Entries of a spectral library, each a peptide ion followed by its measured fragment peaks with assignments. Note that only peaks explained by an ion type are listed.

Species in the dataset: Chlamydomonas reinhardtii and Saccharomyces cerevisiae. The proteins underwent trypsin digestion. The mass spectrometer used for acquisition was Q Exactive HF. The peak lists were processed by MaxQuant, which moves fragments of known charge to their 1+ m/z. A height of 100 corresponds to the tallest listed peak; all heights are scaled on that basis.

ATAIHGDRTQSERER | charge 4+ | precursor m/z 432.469
- 145.097 : 20 (a2+)
- 155.081 : 11 (b2-H2O+)
- 157.109 : 3 (y1-H2O+)
- 173.092 : 11 (b2+)
- 175.119 : 21 (y1+)
- 226.118 : 6 (y5+++)
- 230.635 : 3 (y3++)
- 251.151 : 2 (internal IH)
- 608.292 : 5 (y10-H2O++)
- 676.828 : 4 (y11-H2O++)
- 1061.549 : 4 (y8+)
- 1216.566 : 22 (y10-NH3+)
- 1233.595 : 19 (y10+)
- 1353.627 : 47 (y11-NH3+)
- 1370.651 : 100 (y11+)
- 1465.722 : 3 (y12-H2O+)
- 1483.737 : 32 (y12+)
- 1554.771 : 59 (y13+)
- 1637.812 : 6 (y14-H2O+)
- 1655.822 : 27 (y14+)
Confidence in the match: confident, 99%

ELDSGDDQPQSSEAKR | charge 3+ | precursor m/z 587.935
- 147.077 : 5 (internal SS-CO)
- 157.061 : 3 (internal SS-H2O)
- 158.093 : 3 (y1-NH3+)
- 175.072 : 13 (internal SS)
- 175.119 : 23 (y1+)
- 203.066 : 7 (internal DS)
- 215.139 : 25 (a2+)
- 225.124 : 17 (b2-H2O+)
- 226.119 : 5 (internal QP)
- 244.093 : 5 (internal DQ)
- 288.082 : 2 (internal GDD)
- 303.214 : 9 (y2+)
- 340.151 : 7 (b3-H2O+)
- 374.254 : 4 (y3+)
- 375.114 : 5 (internal DSGD)
- 573.280 : 4 (y10++)
- 590.329 : 3 (y5+)
- 677.354 : 18 (y6+)
- 760.333 : 7 (y14++)
- 805.417 : 3 (y7+)
- 902.469 : 100 (y8+)
- 1012.511 : 19 (y9-H2O+)
- 1317.608 : 11 (y12+)
- 1404.631 : 11 (y13+)
Confidence in the match: confident, 99%